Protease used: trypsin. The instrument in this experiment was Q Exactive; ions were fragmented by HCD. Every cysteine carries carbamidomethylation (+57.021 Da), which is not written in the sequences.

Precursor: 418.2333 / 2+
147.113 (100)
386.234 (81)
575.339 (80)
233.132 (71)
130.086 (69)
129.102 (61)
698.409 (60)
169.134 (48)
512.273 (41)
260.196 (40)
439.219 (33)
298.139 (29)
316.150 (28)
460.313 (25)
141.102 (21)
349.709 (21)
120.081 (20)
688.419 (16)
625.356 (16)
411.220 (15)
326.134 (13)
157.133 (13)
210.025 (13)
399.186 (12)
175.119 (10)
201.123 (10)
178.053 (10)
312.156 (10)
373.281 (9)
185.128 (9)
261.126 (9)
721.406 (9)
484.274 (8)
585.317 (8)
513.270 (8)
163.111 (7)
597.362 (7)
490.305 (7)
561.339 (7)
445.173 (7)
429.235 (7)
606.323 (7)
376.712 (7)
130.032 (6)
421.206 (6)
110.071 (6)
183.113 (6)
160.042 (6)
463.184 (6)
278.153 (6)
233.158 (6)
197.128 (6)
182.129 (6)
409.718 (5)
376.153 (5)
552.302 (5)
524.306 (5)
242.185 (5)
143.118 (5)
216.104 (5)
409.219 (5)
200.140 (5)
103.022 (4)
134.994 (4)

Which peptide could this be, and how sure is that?
M[Oxidation]IDSLLK (99%)

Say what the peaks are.
147.113 is y1 | 260.196 is y2 | 373.281 is y3 | 460.313 is y4 | 575.339 is y5 | 688.419 is y6 | 261.126 is b2 | 376.153 is b3 | 463.184 is b4 | 129.102 is y1-H2O | 130.086 is y1-NH3 | 242.185 is y2-H2O | 197.128 is b2-CH4SO | 312.156 is b3-CH4SO | 399.186 is b4-CH4SO | 445.173 is b4-H2O | 512.273 is b5-CH4SO | 625.356 is b6-CH4SO | 233.132 is a2 | 386.234 is p-CH4SO 2+ | 409.718 is p-NH3 2+ | 298.139 is int. IDS-H2O | 316.150 is int. IDS | 429.235 is int. IDSL

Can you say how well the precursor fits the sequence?
The m/z calculates to 418.2333, so the error is -0.1 ppm.